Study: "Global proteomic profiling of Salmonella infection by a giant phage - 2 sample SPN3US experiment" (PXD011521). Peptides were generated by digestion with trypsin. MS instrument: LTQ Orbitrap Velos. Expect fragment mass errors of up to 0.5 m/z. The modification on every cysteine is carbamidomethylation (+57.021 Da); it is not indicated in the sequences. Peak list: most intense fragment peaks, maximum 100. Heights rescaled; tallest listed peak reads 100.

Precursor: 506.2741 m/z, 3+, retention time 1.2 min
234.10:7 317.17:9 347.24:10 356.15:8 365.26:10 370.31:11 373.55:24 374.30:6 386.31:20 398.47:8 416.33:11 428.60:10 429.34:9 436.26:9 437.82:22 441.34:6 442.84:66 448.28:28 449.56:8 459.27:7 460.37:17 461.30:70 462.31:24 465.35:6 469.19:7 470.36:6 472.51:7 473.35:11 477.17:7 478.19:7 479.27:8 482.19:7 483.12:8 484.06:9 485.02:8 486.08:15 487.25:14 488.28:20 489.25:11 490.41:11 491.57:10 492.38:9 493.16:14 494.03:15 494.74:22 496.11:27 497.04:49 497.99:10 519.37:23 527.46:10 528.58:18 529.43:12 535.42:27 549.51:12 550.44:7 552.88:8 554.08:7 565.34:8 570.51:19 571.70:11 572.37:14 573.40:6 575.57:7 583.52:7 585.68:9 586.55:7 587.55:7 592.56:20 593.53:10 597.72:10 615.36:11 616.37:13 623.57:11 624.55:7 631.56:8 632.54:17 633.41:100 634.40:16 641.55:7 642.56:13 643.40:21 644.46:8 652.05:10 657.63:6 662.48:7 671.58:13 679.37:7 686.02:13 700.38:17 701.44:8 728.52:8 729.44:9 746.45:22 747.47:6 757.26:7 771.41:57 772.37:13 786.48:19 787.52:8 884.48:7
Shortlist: {"LTDELAGAINATLSK": "very strong, 99%"}
Modified residues: none | Elemental formula: C65H113N17O24 | Error: -9.2 ppm | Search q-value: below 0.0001 | Order not fixed by the main ion series: L1-T2, D3-E4
Marked peaks: y6 633.41 | b9++ 442.84 | b8 771.41 | y4 448.28 | b11++ 535.42 | y5 519.37 | y7 746.45 | y9++ 437.82 | b8++ 386.31 | b7 700.38 | y6 isotope 634.40 | b5 572.37 | y6-NH3 616.37 | b14++ 686.02 | b8 isotope 772.37 | b13++ 642.56 | y6-H2O or a6 615.36 | y10++ 473.35 | y13++ 652.05 | y3 347.24 | b7 isotope 701.44 | b9 884.48 | y2 234.10 | b4 459.27 | b5 isotope 573.40 | y7 isotope 747.47